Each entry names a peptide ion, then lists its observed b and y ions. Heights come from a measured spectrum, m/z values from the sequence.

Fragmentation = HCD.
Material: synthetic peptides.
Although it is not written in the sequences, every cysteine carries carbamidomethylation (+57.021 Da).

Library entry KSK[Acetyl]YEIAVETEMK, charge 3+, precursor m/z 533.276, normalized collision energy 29
147.113 14 y1
278.153 22 y2
339.676 16 b5^2+
368.681 8 y6^2+
386.240 9 b3
396.219 3 b6^2+
407.196 7 y3
431.737 3 b7^2+
508.244 38 y4
549.303 22 b4
637.286 82 y5
678.346 100 b5
736.355 79 y6
791.430 59 b6
807.392 64 y7
862.467 51 b7
920.476 10 y8
961.535 3 b8

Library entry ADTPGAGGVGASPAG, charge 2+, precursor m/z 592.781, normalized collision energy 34
147.076 4 y2
187.071 11 b2
244.129 100 y3
288.119 9 b3
331.161 18 y4
442.193 2 b5
459.220 2 y6
558.288 1 y7
627.273 3 b8
672.331 2 y9
726.342 5 b9
783.363 2 b10
854.400 2 b11
897.442 6 y12
941.432 4 b12

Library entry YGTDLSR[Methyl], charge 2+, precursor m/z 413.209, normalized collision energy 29
189.135 16 y1
221.092 25 b2
276.167 15 y2
322.140 1 b3
389.251 45 y3
504.278 31 y4
605.325 44 y5
662.347 100 y6